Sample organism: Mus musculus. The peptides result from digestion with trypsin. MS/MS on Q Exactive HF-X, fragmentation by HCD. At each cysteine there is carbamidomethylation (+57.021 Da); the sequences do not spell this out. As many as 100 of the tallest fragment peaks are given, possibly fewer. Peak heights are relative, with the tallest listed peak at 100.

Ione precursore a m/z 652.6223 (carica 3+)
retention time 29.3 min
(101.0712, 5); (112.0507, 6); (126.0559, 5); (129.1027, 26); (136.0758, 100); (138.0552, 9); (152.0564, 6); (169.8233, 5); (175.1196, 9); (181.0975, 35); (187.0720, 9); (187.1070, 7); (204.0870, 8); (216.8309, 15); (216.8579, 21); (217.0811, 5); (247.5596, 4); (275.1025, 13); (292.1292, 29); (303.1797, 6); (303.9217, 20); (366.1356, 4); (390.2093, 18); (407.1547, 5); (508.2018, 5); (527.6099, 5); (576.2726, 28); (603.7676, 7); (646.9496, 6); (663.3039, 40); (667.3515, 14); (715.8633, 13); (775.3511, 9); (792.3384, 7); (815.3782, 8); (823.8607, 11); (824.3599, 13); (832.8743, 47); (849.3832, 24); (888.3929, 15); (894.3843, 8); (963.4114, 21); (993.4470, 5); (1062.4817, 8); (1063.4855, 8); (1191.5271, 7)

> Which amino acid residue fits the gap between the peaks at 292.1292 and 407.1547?
The two peaks differ by 115.0255; this matches aspartate (D), residue mass 115.0269.

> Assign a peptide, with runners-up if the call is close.
YQDTEKEVNGESGESQR (firm, 99%)

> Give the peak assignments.
101.0712,immonium Q
136.0758,immonium Y
175.1196,y1
187.0720,int(GE)
217.0811,int(DT)
275.1025,b2-NH3
292.1292,b2
303.1797,y2
390.2093,y3
407.1547,b3
508.2018,b4
576.2726,y5
646.9496,precursor-NH3+++
663.3039,y6
775.3511,y14++
792.3384,y7
823.8607,y15-H2O++
824.3599,y15-NH3++
832.8743,y15++
849.3832,y8
888.3929,y16-NH3++
894.3843,b7
963.4114,y9
993.4470,b8
1062.4817,y10
1063.4855,y10 13C
1191.5271,y11

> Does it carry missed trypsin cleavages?
No cut occurred after K6, so the count is 1.

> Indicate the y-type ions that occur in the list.
y1, y2, y3, y5, y6, y7, y8, y9, y10, y11, y14 and y15.